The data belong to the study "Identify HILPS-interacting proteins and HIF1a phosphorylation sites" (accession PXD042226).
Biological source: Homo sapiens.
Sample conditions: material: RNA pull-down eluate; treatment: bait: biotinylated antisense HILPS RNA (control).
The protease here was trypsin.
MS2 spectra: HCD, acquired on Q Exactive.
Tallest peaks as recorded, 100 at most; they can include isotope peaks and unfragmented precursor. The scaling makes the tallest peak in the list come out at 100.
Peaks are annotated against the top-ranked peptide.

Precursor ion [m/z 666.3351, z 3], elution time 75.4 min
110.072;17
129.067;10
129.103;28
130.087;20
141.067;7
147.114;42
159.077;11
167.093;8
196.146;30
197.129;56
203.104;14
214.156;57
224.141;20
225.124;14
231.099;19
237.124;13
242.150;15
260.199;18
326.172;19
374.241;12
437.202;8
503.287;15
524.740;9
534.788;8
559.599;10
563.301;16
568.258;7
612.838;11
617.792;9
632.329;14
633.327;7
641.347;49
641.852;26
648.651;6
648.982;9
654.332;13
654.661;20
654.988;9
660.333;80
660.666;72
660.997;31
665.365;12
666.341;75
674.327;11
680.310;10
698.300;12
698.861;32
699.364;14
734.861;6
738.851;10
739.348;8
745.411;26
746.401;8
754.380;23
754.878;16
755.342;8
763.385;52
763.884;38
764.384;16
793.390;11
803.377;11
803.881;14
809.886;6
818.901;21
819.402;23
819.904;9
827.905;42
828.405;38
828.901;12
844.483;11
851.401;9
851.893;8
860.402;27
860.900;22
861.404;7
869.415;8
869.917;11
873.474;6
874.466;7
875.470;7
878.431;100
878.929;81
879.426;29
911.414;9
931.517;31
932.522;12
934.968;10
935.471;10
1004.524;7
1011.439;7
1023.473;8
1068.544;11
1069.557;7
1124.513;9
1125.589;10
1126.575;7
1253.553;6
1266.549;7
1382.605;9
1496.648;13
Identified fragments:
878.431 → y15++
878.929 → y15++ iso1
660.333 → precursor-H2O+++
666.341 → precursor+++
660.666 → precursor-H2O+++ iso1
214.156 → a2
763.385 → y13++
641.347 → y11++
147.114 → y1
827.905 → y14++
763.884 → y13++ iso1
828.405 → y14++ iso1
698.861 → y12++
931.517 → y8
660.997 → precursor-H2O+++ iso2
879.426 → y15++ iso2
129.103 → y1-H2O
860.402 → b15-H2O++
641.852 → y11++ iso1
745.411 → y6
754.380 → y13-H2O++
819.402 → y14-H2O++ iso1
860.900 → b15-H2O++ iso1
818.901 → y14-H2O++
130.087 → y1-NH3
224.141 → b2-H2O
326.172 → b3-NH3
231.099 → internal-TE
260.199 → y2
110.072 → immonium H
563.301 → y9++
764.384 → y13++ iso2
754.878 → y13-H2O++ iso1
503.287 → y4
242.150 → b2
203.104 → internal-TE-CO
632.329 → y5
699.364 → y12++ iso1
225.124 → b2-NH3
803.881 → b14-NH3++
932.522 → y8 iso1
698.300 → b6-H2O
828.901 → y14++ iso2
374.241 → y3
844.483 → y7
674.327 → b12-H2O++
803.377 → b14-H2O++
612.838 → y10++
869.917 → y15-NH3++
935.471 → y16++ iso1
934.968 → y16++
1125.589 → y9
738.851 → b13-H2O++
819.904 → y14-H2O++ iso2
617.792 → b11-H2O++
524.740 → b9-H2O++
739.348 → b13-H2O++ iso1
869.415 → b15++
568.258 → b10-H2O++
633.327 → y5 iso1
861.404 → b15-H2O++ iso2
Top candidate: QLTEEDGVH(+57.02)SVIEENIK
Posterior probability: 90%
Modified residues: carbamidomethylation on H9
Molecular formula: C84H137N23O33
Error: +4.3 ppm
Matched intensity: 78%
Backbone bonds with an ion: 16 of 16
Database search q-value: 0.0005
Protein match: Acetyl-CoA carboxylase 1 (ACACA, Q13085)
Position in protein: 2277-2293
Taxon: Homo sapiens